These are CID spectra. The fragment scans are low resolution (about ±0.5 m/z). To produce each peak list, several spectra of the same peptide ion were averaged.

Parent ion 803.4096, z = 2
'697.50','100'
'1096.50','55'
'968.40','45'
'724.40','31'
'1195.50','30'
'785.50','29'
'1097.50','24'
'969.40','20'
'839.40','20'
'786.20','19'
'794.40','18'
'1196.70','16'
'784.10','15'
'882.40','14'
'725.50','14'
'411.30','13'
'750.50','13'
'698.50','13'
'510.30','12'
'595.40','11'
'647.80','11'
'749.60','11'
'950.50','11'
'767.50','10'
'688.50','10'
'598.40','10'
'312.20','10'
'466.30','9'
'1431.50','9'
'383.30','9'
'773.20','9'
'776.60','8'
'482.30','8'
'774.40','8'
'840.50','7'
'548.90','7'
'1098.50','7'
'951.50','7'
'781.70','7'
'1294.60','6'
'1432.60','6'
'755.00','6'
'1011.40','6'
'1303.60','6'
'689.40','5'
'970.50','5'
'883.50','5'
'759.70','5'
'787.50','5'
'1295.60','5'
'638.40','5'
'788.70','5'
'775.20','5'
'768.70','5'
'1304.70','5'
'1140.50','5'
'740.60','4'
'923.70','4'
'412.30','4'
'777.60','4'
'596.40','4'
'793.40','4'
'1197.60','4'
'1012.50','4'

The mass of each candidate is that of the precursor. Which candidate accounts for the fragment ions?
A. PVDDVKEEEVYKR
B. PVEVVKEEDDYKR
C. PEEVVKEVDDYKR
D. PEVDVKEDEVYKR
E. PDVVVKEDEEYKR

Answer: E

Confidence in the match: 0.99
Explained peaks:
697.50	y11^2
1096.50	y8
968.40	y7
724.40	y5
1195.50	y9
1097.50	y8 13C
969.40	y7 13C
839.40	y6
794.40	precursor-H2O^2
1196.70	y9 13C
882.40	b8
725.50	y5 13C
411.30	b4
750.50	b7-NH3
510.30	b5
595.40	y4
647.80	y10^2
749.60	b7-H2O
950.50	y7-H2O
767.50	b7
688.50	y11-H2O^2
598.40	y9^2
312.20	b3
466.30	y3
1431.50	b12
383.30	a4
482.30	a5
840.50	y6 13C
548.90	y8^2
1294.60	y10
1432.60	b12 13C
755.00	y12^2
1011.40	b9
1303.60	b11
883.50	b8 13C
1295.60	y10 13C
638.40	b6
1304.70	b11 13C
1140.50	b10
412.30	b4 13C
596.40	y4 13C
1012.50	b9 13C